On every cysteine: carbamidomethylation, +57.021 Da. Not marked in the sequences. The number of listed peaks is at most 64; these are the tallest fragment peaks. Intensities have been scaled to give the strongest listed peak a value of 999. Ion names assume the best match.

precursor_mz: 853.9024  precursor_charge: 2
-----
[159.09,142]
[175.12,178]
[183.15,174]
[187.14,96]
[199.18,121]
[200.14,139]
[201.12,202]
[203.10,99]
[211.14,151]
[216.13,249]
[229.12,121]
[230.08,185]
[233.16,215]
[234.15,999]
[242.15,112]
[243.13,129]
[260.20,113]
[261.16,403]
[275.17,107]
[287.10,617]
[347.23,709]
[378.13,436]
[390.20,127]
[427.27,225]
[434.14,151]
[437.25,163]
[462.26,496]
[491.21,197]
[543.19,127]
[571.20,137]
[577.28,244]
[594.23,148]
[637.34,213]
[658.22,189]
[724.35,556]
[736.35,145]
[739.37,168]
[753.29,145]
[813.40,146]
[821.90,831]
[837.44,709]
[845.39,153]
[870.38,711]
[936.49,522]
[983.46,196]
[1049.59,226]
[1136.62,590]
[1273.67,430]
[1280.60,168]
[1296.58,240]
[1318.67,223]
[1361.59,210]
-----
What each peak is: no ion series assigned
Rank 1: unassigned
Observed mass: 1705.790 Da

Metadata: The proteins were cleaved with trypsin. Spectra from Q Exactive.